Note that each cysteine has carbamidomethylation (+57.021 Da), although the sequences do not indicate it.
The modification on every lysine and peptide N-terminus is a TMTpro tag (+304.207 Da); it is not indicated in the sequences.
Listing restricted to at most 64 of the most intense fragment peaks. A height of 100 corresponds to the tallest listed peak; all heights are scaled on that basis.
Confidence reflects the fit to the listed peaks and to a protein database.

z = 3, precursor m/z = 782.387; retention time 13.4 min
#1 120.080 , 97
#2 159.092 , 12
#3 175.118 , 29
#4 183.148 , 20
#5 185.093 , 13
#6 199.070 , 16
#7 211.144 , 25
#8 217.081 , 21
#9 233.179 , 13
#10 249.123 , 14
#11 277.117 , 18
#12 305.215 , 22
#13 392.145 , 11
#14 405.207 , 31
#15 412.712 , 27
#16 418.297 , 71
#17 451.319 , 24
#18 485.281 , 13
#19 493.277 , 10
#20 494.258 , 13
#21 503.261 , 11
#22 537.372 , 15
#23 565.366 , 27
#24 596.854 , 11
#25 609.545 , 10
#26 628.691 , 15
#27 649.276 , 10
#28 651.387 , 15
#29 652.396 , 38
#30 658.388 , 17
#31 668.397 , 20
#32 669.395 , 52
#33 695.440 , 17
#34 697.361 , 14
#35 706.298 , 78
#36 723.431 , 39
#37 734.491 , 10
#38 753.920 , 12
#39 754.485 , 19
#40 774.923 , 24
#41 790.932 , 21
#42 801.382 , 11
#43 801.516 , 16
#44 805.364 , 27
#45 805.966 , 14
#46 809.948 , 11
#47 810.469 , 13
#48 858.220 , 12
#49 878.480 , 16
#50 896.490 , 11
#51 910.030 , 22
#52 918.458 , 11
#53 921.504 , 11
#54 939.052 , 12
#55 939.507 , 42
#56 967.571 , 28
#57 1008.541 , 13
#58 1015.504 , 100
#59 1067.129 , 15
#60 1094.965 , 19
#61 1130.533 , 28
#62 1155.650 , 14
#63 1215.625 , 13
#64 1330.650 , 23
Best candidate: LFSASEFEDPLVGEDTER
Confidence in the match: 0.99
Elemental formula: C97[13C]7H158N22[15N]2O37; Calculated mass: 2344.1395 Da; Bond coverage: 14 of 17; Species: Homo sapiens; Neutral mass: 2344.139 Da; Order not fixed by the main ion series: F7-E8, E14-D15, T16-E17
Peak assignments:
- y1, 175.118
- y3, 405.207
- y5, 649.276
- y6, 706.298
- y7, 805.364
- y8, 918.458
- y9, 1015.504
- y10, 1130.533
- b1, 418.297
- b2, 565.366
- b3, 652.396
- b4, 723.431
- b5, 810.469
- b6, 939.507
- b8, 1215.625
- b9, 1330.650
- b6-18, 921.504
- a2, 537.372
- a4, 695.440
- internal PL-28, 183.148
- internal SE-18, 199.070
- internal PL, 211.144
- internal SE, 217.081
- internal EF-28, 249.123
- internal EF, 277.117
- internal FED, 392.145
- imm F, 120.080
- tag ion, 305.215

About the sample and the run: The biological source of the sample is Homo sapiens. Sample conditions: run type: fraction series; material: spinal cord tissue; extract: high-pH reversed-phase peptide fraction; fraction: 54. Enzyme used for proteolysis: trypsin. Instrument = Orbitrap Astral; fragmentation = HCD.